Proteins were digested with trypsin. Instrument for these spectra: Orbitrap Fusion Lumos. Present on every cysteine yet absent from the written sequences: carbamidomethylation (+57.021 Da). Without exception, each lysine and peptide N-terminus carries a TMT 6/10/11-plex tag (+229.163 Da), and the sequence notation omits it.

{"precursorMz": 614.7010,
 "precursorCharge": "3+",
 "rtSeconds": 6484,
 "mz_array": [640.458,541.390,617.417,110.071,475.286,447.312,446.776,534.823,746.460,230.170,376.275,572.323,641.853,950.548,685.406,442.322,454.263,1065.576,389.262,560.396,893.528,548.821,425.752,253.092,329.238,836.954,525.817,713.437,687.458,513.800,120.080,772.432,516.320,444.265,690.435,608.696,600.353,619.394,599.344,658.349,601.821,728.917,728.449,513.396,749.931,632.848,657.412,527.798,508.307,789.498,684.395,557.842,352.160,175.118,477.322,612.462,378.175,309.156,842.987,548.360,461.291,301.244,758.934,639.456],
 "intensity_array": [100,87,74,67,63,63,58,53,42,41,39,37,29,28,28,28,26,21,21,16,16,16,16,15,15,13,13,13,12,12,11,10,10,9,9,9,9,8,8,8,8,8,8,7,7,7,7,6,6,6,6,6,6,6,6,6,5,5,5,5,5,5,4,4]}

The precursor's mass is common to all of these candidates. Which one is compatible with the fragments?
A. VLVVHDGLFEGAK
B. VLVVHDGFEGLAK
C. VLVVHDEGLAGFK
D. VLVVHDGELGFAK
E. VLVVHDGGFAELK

B. Tally of matched b and y ions: 13 for A, 18 for B, 10 for C, 13 for D and 12 for E.

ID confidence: 99%
Annotation: 640.458 b4 | 541.390 b3 | 617.417 y4 | 110.071 imm(H) | 475.286 b7++ | 447.312 y2 | 446.776 b6++ | 746.460 y5 | 230.170 intact tag | 376.275 y1 | 641.853 b10++ | 950.548 y7 | 442.322 b2 | 1065.576 y8 | 389.262 b5++ | 560.396 y3 | 893.528 y6 | 548.821 b8++ | 253.092 HD internal | 329.238 b1 | 120.080 imm(F) | 608.696 precursor-H2O+++ | 601.821 y9++ | 728.449 y5-H2O | 513.396 a3 | 632.848 b10-H2O++ | 352.160 VHD internal | 612.462 a4 | 301.244 a1